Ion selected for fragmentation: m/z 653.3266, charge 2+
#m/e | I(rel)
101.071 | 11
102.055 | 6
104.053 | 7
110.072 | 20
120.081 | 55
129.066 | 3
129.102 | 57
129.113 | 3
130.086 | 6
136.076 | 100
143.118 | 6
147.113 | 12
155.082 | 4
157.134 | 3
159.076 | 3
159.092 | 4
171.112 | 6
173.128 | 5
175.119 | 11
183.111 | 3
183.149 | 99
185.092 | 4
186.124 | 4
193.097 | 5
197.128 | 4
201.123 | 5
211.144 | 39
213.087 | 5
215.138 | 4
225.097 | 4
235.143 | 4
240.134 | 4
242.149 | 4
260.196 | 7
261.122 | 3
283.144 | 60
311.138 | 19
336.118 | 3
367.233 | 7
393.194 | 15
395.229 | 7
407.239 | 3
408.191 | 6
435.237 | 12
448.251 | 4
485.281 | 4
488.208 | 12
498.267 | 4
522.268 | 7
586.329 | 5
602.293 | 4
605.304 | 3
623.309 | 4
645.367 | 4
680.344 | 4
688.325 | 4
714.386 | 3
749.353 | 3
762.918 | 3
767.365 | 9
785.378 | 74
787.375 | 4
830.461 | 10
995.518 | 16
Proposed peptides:
1. FYPIPSLHSTGS (confidence 0.90)
Modifications: none; Mass error: -1.1 ppm; Share of listed intensity explained: 71%; Bonds covered: 5 of 11; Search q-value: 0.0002; Observed mass: 1304.639 Da; Stretches of unproven order: F1-Y2, S6-L7, H8-S12
Assignments: immonium Y (136.076), internal-PI-CO (183.149), y8 (785.378), a2 (283.144), immonium F (120.081), internal-PI (211.144), immonium H (110.072), b2 (311.138), y10 (995.518), y8 2+ (393.194), y5 (488.208), internal-PSLH (435.237), y8-H2O (767.365), internal-PIPS (395.229), internal-PSLHS (522.268), b3 (408.191), internal-SL (201.123), internal-SL-CO (173.128), internal-PIPSLH (645.367), y7 (688.325), internal-PS (185.092), y10 2+ (498.267), internal-HS (225.097), internal-TG (159.076), internal-YP (261.122), internal-SL-H2O (183.111)

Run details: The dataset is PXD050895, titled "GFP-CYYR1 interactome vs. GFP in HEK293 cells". Species sampled: Homo sapiens. The sample: strain: HEK293; material: cell lysate; extract: GFP-Trap affinity pull-down. Protease for the digest: trypsin. Instrument: Q Exactive HF-X; fragmentation: HCD.